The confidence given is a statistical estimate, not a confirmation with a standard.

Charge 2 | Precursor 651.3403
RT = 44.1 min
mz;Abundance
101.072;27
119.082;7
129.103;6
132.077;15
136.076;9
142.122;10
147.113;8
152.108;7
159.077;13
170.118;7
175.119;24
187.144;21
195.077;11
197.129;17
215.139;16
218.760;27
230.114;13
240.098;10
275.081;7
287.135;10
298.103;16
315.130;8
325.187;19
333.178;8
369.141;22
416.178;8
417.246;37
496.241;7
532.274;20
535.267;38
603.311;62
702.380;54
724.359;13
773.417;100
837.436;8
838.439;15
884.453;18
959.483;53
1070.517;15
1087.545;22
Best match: LTQE[Carbamidomethyl]AVADLER
Estimated probability: 0.90
Modifications: carbamidomethylation on E4
Chemical formula: C54H92N16O21
Share of listed intensity explained: 70%
Neutral mass: 1300.666 Da
Marked peaks:
175.119,y1
417.246,y3
532.274,y4
603.311,y5
702.380,y6
773.417,y7
959.483,y8
1087.545,y9
215.139,b2
287.135,y2-NH3
1070.517,y9-NH3
535.267,y9-H2O^2
197.129,b2-H2O
325.187,b3-H2O
187.144,a2
230.114,int TQ
315.130,int QE[Carbamidomethyl]
416.178,int TQE[Carbamidomethyl]
101.072,imm(Q)

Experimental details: The sample derives from Drosophila melanogaster. Conditions of this sample: material: flight muscle. Enzyme: trypsin. Setup: Q Exactive HF, HCD.